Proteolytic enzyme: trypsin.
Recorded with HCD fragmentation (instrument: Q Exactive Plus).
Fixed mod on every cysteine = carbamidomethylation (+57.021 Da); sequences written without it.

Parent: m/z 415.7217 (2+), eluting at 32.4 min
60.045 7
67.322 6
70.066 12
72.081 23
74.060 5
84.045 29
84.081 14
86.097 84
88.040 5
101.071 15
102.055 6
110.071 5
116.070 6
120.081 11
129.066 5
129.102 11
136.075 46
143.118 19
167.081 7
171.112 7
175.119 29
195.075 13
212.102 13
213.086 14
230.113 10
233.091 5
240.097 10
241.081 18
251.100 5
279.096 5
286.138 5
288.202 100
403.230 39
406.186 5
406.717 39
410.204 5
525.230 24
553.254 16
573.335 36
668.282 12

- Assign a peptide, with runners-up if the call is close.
  QEGLDLR
Assignment confidence: high, 98%

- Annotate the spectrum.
  y2 = 288.202; immonium L/I = 86.097; y3 = 403.230; precursor-H2O++ = 406.717; y5 = 573.335; y1 = 175.119; immonium E-H2O = 84.045; b5-H2O = 525.230; int(GL-CO) = 143.118; b2-NH3 = 241.081; a1 = 101.071; a2 = 230.113; b2-H2O = 240.097; int(GL) = 171.112; immonium E = 102.055; b4-H2O = 410.204; immonium D = 88.040; int(GLD) = 286.138

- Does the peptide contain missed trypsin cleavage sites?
  Zero.

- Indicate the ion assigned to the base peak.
  The ion y2 accounts for m/z 288.202: the last 2 residues (LR), charge 1+.